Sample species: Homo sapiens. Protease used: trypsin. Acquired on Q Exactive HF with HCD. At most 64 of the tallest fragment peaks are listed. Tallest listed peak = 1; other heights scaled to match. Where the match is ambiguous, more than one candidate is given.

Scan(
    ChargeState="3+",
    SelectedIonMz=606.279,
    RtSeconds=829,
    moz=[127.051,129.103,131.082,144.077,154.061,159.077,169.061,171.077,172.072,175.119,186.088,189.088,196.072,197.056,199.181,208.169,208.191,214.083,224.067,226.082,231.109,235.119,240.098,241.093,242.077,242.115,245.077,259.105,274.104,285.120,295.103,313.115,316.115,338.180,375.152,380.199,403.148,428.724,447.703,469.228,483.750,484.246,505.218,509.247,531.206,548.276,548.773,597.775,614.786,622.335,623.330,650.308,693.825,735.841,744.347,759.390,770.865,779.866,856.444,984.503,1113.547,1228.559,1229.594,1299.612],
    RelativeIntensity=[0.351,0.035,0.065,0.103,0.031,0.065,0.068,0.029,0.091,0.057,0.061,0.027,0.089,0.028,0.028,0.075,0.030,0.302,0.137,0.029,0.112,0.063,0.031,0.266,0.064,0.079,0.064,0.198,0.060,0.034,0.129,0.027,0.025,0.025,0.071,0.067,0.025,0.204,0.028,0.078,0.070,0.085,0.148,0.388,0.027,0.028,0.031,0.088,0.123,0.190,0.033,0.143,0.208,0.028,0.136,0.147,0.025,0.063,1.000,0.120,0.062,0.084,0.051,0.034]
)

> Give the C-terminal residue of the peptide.
Arginine, symbol R.

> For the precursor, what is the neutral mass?
The expression (m/z − 1.00728) × 3 evaluates to 1815.815 Da.

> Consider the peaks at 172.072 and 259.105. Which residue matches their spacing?
Subtraction gives 87.033, which matches the residue mass of serine (S) (87.032).

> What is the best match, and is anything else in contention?
(cam)-NSATSADEQPHIGNYR 85%

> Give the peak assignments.
internal-SA-CO (131.082); a1+ (144.077); internal-SA (159.077); internal-TS-H2O (171.077); b1+ (172.072); y1+ (175.119); internal-TS (189.088); a2+ (231.109); internal-PH (235.119); b2-H2O+ (241.093); b2-NH3+ (242.077); internal-DE (245.077); b2+ (259.105); internal-SAD (274.104); b3-NH3+ (313.115); internal-ADE (316.115); y2+ (338.180); internal-TSAD (375.152); y6++ (380.199); internal-SADE (403.148); y7++ (428.724); y8-NH3++ (484.246); y4+ (509.247); y9-H2O++ (548.276); y9-H2O++ iso1 (548.773); y10++ (614.786); y5+ (622.335); y11++ (650.308); y12++ (693.825); y13-NH3++ (735.841); y13++ (744.347); y6+ (759.390); y14-H2O++ (770.865); y14++ (779.866); y7+ (856.444); y8+ (984.503); y9+ (1113.547); y11+ (1299.612)